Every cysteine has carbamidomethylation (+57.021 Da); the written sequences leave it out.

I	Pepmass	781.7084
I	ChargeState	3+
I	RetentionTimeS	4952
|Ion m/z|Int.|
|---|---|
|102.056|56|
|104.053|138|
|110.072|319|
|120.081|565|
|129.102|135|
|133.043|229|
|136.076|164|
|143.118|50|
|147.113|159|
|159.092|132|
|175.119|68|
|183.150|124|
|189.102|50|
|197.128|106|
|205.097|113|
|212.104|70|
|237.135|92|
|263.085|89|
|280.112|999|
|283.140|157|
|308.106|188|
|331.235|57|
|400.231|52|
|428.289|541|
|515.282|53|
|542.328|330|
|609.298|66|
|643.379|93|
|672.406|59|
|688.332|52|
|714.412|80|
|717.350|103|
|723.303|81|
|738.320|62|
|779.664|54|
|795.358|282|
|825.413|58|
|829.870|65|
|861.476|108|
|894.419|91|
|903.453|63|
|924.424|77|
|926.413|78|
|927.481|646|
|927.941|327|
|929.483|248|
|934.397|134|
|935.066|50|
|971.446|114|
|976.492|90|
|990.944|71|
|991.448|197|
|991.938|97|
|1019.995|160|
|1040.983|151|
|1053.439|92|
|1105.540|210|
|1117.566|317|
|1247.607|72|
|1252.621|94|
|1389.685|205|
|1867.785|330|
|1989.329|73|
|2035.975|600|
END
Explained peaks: 147.11 [y1 +K], 331.24 [y3 +AL], 542.33 [y5 +PN], 643.38 [y6 +T], 714.41 [y7 +A], 861.48 [y8 +F], 976.49 [y9 +D], 1105.54 [y10 +E], 1252.62 [y11 +F], 1389.69 [y12 +H], 825.41 [y14^2 +FI], 2035.98 [y18], 308.11 [b2 +CF], 129.10 [y1-H2O], 133.04 [a1], 280.11 [a2], 205.10 [internal FG], 212.10 [internal PN], 283.14 [internal PNA], 102.06 [E immonium], 110.07 [H immonium], 120.08 [F immonium]
Candidates:
- CFGNNTFIHFEDFATPNALK | 0.90
Mods: only the fixed ones; Monoisotopic mass: 2342.0790 Da; Precursor error: +10.4 ppm; Explained intensity: 46%; Backbone bonds with an ion: 12 of 19; Taxon: Drosophila melanogaster; Neutral mass: 2342.103 Da; Stretches of unproven order: C1-F2, G3-T6, F7-I8, P16-N17, A18-L19

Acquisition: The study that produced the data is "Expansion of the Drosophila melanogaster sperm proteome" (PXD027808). Organism: Drosophila melanogaster. Recorded for this sample: strain: w1118; material: sperm from seminal vesicles; time: 7 days old; medium: cornmeal medium. The digestion used trypsin. These spectra were measured on Q Exactive.